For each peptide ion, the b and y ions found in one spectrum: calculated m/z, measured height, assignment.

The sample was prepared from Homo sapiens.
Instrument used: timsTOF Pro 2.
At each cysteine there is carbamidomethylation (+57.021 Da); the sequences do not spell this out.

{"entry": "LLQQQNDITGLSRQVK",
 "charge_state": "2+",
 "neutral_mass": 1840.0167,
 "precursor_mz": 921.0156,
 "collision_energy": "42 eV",
 "moz": [611.351,617.373,840.421,888.526,953.505,1001.610,1054.553,1116.637,1230.680],
 "I": [95,63,38,50,36,39,100,7,31],
 "label": ["b5","y5","b7","y8","b8","y9","b9","y10","y11"]}

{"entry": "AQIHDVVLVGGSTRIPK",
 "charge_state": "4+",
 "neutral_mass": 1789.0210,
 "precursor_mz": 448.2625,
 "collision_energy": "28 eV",
 "moz": [244.166,379.730,408.240,457.775,513.351,545.306,565.273,613.385,614.398,664.341,670.898,701.430,758.452,763.410,815.473,876.494,914.542,1027.626],
 "I": [25,46,48,44,48,23,57,11,33,59,37,46,47,31,100,35,24,19],
 "label": ["y2","y7++","y8++","y9++","y4","b11++","b5","y12++","y5","b6","y13++","y6","y7","b7","y8","b8","y9","y10"]}

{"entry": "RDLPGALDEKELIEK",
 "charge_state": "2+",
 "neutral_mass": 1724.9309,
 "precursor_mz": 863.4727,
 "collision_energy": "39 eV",
 "moz": [385.219,482.272,610.331,723.415,967.484,1224.622,1337.706,1454.810],
 "I": [74,80,61,91,69,56,100,31],
 "label": ["b3","b4","b6","b7","b9","b11","b12","y13"]}

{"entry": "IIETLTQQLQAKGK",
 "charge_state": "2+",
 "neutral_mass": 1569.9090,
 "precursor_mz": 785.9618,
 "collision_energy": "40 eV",
 "moz": [227.175,332.229,356.218,403.266,457.266,531.325,570.350,644.409,671.397,772.468,799.456,900.526,927.515,1001.574,1040.599,1114.658,1168.657,1215.706,1239.694,1344.748],
 "I": [87,83,87,94,100,59,50,51,32,48,71,83,37,59,41,32,42,31,44,61],
 "label": ["b2","y3","b3","y4","b4","y5","b5","y6","b6","y7","b7","y8","b8","y9","b9","y10","b10","y11","b11","y12"]}

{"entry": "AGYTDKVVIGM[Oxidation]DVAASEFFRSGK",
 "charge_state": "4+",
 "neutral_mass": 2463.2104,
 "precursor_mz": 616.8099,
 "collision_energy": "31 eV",
 "moz": [393.177,447.267,479.243,508.204,514.762,550.280,594.336,599.814,633.805,636.299,657.328,730.846,735.367,741.404,759.356,834.436,865.433,870.447,914.967,935.948,947.520,957.479,1004.541,1028.516,1099.553],
 "I": [30,50,79,48,100,58,83,73,6,39,59,65,57,63,60,28,69,42,74,63,45,34,37,8,32],
 "label": ["b4","y4","y8++","b5","y9++","y10++","y5","y11++","b12++","b6","y12++","y13++","b7","y6","y14++","b8","y16++","y7","y17++","b18++","b9","y8","b10","y9","y10"]}

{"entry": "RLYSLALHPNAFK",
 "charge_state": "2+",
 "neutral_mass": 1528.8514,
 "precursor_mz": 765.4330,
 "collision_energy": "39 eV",
 "moz": [270.192,294.181,433.256,479.261,576.314,713.373,817.493,897.494,954.552,1051.605],
 "I": [100,54,80,42,46,54,45,8,58,51],
 "label": ["b2","y2","b3","y4","y5","y6","b7","y8","b8","b9"]}

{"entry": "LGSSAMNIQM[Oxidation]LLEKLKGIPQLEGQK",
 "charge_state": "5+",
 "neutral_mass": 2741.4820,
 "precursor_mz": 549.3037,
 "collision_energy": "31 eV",
 "moz": [275.171,332.193,416.214,574.320,702.378,799.431,823.436],
 "I": [56,78,57,100,56,78,70],
 "label": ["y2","y3","b5","y5","y6","y7","b15++"]}

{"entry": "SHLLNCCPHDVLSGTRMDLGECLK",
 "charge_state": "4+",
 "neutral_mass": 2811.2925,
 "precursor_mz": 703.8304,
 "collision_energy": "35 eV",
 "moz": [225.098,338.182,420.228,451.266,560.245,565.309,606.292,617.758,667.292,683.826,719.376,723.834,725.340,740.368,789.903,834.403,847.416,885.371,915.945,964.472,982.423,1044.487,1124.503,1181.524,1222.592,1277.059,1279.613],
 "I": [100,48,10,39,53,34,26,22,33,41,19,47,37,32,29,28,38,7,19,37,22,30,21,46,10,27,20],
 "label": ["b2","b3","y3","b4","b9++","b5","y5","b10++","b11++","y12++","y6","b12++","b6","y13++","y14++","y7","y15++","b7","y16++","y17++","b8","y18++","y19++","y20++","y10","b22++","y11"]}

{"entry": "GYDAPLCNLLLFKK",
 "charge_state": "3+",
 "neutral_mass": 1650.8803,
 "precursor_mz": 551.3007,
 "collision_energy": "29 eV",
 "moz": [275.208,336.119,407.156,535.360,623.373,658.892,716.405,753.395,761.528,875.571,1035.602,1245.739],
 "I": [76,75,43,80,92,96,88,82,37,100,77,82],
 "label": ["y2","b3","b4","y4","y10++","y11++","y12++","b13++","y6","y7","y8","y10"]}

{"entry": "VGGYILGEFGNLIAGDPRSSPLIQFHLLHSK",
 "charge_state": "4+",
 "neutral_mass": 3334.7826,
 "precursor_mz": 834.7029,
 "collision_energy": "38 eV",
 "moz": [214.119,377.182,484.288,490.266,561.825,597.372,603.350,660.372,734.431,789.414,880.502,881.499,915.481,936.483,938.015,966.526,993.504,1002.045,1002.513,1009.558,1058.587,1107.547,1107.581,1115.129,1200.661,1274.195,1332.779,1333.715,1367.227],
 "I": [38,33,42,68,83,68,51,63,32,80,67,100,47,63,49,80,26,47,73,38,38,26,32,58,64,75,33,23,43],
 "label": ["b3","b4","y4","b5","y9++","y5","b6","b7","y6","b8","y15++","y7","b18++","b9","y16++","y17++","b10","y18++","b20++","y8","y19++","b11","b22++","y20++","y22++","y23++","y11","b13","y25++"]}

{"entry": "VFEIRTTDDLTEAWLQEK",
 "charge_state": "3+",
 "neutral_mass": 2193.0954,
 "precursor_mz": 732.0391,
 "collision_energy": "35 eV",
 "moz": [247.144,276.155,323.190,376.187,387.711,404.214,481.751,502.756,517.298,539.264,559.298,595.806,645.372,646.330,703.377,746.420,774.414,839.410,847.467,853.423,903.457,909.965,962.494,974.487,1004.505,1048.021,1077.521,1117.589,1190.605,1232.616,1291.653,1347.643,1420.695,1491.733,1677.812],
 "I": [19,52,51,43,44,34,14,54,30,39,46,29,28,54,71,20,57,43,33,28,67,28,33,57,23,45,100,25,9,19,29,15,24,20,36],
 "label": ["b2","y2","b5++","b3","y6++","y3","b8++","y8++","y4","b9++","y9++","b10++","b5","b11++","y5","b6","y6","b14++","b7","y14++","y7","y15++","b8","y16++","y8","y17++","b9","y9","b10","y10","b11","y11","b12","b13","b14"]}

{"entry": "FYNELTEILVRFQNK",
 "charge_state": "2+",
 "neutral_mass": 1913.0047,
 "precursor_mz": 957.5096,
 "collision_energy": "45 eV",
 "moz": [261.156,311.139,389.214,425.182,536.283,554.225,667.309,692.384,768.356,791.452,897.399,904.536,1010.483,1017.620,1146.663,1222.635,1247.711,1360.795,1378.737,1489.837,1653.864],
 "I": [40,49,29,38,37,100,37,48,9,48,45,70,14,21,42,26,63,30,20,34,29],
 "label": ["y2","b2","y3","b3","y4","b4","b5","y5","b6","y6","b7","y7","b8","y8","y9","b10","y10","y11","b11","y12","b13"]}

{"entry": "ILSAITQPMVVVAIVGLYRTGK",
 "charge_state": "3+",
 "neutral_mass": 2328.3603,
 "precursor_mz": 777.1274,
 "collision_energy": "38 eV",
 "moz": [227.175,314.207,385.245,498.329,599.376,624.346,638.393,687.927,737.430,794.452,801.974,866.003,893.520,916.527,955.528,973.069,1006.604,1008.587,1052.103,1054.597,1077.641,1108.645,1153.665,1176.710,1275.778],
 "I": [49,26,64,35,36,27,55,42,45,10,37,37,22,100,13,46,13,40,39,34,33,23,18,46,19],
 "label": ["b2","b3","b4","b5","b6","y5","y12++","y13++","y6","y7","y15++","y16++","y8","y17++","b9","y18++","y9","y19++","y20++","b10","y10","y21++","b11","y11","y12"]}